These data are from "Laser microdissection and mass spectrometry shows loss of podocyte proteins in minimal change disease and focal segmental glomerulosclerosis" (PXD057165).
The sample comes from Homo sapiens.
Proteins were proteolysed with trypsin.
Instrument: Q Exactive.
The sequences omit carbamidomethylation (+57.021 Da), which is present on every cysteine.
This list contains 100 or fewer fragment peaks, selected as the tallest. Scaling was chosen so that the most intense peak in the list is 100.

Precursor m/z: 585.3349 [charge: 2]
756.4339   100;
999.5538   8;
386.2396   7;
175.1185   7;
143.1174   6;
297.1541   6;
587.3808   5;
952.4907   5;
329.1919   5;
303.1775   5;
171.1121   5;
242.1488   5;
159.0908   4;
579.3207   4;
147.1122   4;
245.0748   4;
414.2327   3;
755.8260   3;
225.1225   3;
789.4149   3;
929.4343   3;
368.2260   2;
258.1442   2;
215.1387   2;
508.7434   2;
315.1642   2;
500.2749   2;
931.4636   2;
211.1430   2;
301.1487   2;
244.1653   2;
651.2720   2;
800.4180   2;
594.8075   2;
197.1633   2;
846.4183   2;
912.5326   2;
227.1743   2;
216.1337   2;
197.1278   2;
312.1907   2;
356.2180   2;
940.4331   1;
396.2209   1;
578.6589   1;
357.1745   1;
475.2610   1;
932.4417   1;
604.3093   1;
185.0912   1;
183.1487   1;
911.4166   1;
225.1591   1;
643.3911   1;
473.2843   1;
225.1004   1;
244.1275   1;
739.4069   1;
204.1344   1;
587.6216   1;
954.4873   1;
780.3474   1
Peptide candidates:
#1 GLSGVP(ox)GIKGP(ox)R	more likely than not, 75%
Precursor neutral mass: 1168.655 Da
Explained peaks:
| m/z | ion |
|---|---|
| 143.1174 | a2 |
| 171.1121 | b2 |
| 175.1185 | y1 |
| 244.1275 | int(SGV) |
| 258.1442 | b3 |
| 297.1541 | b4-H2O |
| 315.1642 | b4 |
| 357.1745 | int(SGVP(ox)) |
| 386.2396 | a5 |
| 396.2209 | b5-H2O |
| 414.2327 | b5 |
| 473.2843 | y4 |
| 500.2749 | y10++ |
| 643.3911 | y6 |
| 739.4069 | y7-NH3 |
| 756.4339 | y7 |
| 912.5326 | y9 |
| 999.5538 | y10 |